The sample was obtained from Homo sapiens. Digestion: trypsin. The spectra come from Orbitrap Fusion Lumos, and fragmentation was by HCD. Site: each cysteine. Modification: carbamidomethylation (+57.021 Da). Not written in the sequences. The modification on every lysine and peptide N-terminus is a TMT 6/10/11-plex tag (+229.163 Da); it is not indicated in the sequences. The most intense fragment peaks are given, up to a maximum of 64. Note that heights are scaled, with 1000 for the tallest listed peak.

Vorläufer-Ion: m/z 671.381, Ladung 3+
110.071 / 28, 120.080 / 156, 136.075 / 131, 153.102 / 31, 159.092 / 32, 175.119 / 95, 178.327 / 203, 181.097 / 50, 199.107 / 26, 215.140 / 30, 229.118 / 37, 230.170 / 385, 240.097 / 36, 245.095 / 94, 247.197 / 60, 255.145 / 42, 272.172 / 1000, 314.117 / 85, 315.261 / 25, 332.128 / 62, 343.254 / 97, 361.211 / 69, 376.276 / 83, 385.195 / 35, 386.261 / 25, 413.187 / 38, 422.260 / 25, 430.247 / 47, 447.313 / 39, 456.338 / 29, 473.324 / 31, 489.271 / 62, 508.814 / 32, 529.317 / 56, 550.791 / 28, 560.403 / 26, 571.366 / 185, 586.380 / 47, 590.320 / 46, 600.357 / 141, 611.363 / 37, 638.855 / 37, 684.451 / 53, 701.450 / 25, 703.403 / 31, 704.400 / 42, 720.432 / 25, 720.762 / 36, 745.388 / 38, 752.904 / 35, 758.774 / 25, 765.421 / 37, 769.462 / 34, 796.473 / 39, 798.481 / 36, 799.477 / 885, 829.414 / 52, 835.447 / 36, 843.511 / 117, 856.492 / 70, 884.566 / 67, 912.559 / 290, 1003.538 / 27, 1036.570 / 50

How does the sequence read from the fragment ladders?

The precursor sits at m/z 671.381 with charge 3+, so the neutral mass is 2011.121 Da.

y ladder from the C-terminus, baseline water + proton = 19.018:
y1 175.119: +156.101 = R
y2 272.172: +97.053 = P
y? 769.462: +497.290 = a stretch that the mass alone does not identify
y? 856.492: +87.030 = S
y? 1003.538: +147.046 = M(+15.99)
What is left from the last y ion to MH+: 1008.59 = a stretch that the mass alone does not identify

From a start of one proton (1.007), the b ions read from the N-terminal end:
b1 343.254: +342.247 = L/I with the terminal +229.16
b2 456.338: +113.084 = L/I
b3 571.366: +115.028 = D
b4 684.451: +113.085 = L/I
b5 799.477: +115.026 = D
b6 912.559: +113.082 = L/I

Given the precursor mass, the b ion at 912.559 and the y ion at 1003.538 break bonds that are 97.04 apart: P

These steps get as far as LLDLDLPM(ox)S<497.290>PR, leaving the gaps open. Each L may be isoleucine.

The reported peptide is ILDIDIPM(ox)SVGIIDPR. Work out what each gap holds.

The gap of 497.290 is VGIID, calculated 497.285.
Peptide mass: 2011.123 Da (calculated).

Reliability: confident, 99%
Labelled peaks:
- 175.119: y1
- 272.172: y2
- 769.462: y7
- 856.492: y8
- 1003.538: y9
- 550.791: y10^2
- 835.447: y15^2
- 343.254: b1
- 456.338: b2
- 571.366: b3
- 684.451: b4
- 799.477: b5
- 912.559: b6
- 255.145: y2-NH3
- 315.261: a1
- 884.566: a6
- 229.118: int. LD
- 245.095: int. PM(ox)
- 314.117: int. PM(ox)S-H2O
- 332.128: int. PM(ox)S
- 230.170: intact tag